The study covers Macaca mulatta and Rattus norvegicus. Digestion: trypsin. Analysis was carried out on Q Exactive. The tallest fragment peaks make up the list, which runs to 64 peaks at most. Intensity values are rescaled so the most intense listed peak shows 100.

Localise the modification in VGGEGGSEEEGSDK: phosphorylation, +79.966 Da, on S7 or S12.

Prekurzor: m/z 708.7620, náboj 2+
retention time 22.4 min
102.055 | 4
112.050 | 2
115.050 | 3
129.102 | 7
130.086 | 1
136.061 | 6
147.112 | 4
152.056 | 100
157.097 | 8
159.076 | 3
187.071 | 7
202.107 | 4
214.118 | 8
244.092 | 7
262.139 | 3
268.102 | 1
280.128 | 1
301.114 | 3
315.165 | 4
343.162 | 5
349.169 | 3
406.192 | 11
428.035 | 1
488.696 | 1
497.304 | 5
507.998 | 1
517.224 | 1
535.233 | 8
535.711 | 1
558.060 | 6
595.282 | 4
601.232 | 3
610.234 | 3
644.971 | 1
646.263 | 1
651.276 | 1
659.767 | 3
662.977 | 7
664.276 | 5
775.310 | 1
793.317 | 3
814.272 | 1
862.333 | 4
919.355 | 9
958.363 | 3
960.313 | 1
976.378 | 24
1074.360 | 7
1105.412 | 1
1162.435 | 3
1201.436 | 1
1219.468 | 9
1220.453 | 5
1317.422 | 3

Modified at S7: VGGEGGS(ph)EEEGSDK. What is seen for y4 at 406.192, y5 at 535.233 and y6 at 664.276 fits S7 and does not fit S12.

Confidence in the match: secure, 99%
Fragment ions: 102.06 = E immonium, 115.05 = GG internal, 129.10 = a2, 130.09 = y1-NH3, 147.11 = y1, 157.10 = b2, 159.08 = GE-CO internal, 187.07 = GE internal, 214.12 = b3, 244.09 = GGE internal, 262.14 = y2, 301.11 = GGEG internal, 315.17 = a4, 343.16 = b4, 349.17 = y3, 406.19 = y4, 488.70 = y10-H3PO4²⁺, 517.22 = y5-H2O, 535.23 = y5, 610.23 = y13-H3PO4²⁺, 646.26 = y6-H2O, 659.77 = p-H3PO4²⁺, 664.28 = y6, 775.31 = y7-H2O, 793.32 = y7, 862.33 = y8-H3PO4, 919.36 = y9-H3PO4, 960.31 = y8, 976.38 = y10-H3PO4, 1074.36 = y10, 1162.44 = y12-H3PO4, 1219.47 = y13-H3PO4